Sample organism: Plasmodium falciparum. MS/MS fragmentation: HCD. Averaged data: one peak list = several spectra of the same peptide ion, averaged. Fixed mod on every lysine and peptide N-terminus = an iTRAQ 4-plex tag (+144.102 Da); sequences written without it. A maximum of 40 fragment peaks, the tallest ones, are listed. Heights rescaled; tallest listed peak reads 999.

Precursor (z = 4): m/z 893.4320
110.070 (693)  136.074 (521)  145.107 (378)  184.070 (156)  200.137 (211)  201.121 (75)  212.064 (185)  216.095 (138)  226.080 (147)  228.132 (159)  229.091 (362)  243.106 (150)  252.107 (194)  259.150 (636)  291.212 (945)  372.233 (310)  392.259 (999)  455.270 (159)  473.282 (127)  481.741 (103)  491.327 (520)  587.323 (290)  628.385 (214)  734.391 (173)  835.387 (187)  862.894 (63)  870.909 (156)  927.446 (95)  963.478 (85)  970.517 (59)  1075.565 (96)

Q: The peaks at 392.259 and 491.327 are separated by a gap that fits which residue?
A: The residue mass of valine (V) is 99.068, which matches the gap of 99.068.

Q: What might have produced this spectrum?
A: NITNFNNINNDHNAINQNNYNNNNHVTK (0.99)

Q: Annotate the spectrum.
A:
* 291.212 = y1
* 392.259 = y2
* 491.327 = y3
* 628.385 = y4
* 970.517 = y7
* 259.150 = b1
* 372.233 = b2
* 473.282 = b3
* 587.323 = b4
* 734.391 = b5
* 1075.565 = b8
* 835.387 = b13^2+
* 870.909 = b14^2+
* 927.446 = b15^2+
* 455.270 = b3-H2O
* 200.137 = internal-NI-CO
* 201.121 = internal-VT
* 216.095 = internal-TN
* 228.132 = internal-NI
* 229.091 = internal-NN
* 243.106 = internal-NQ
* 252.107 = internal-HN
* 110.070 = imm H
* 136.074 = imm Y
* 145.107 = cleaved tag

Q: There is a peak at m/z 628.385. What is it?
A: The identity of the m/z 628.385 peak is y4: the last 4 residues (HVTK), charge 1+.

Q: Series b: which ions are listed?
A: b1, b2, b3, b4, b5, b8, b13, b14 and b15.

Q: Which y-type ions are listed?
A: y1, y2, y3, y4 and y7.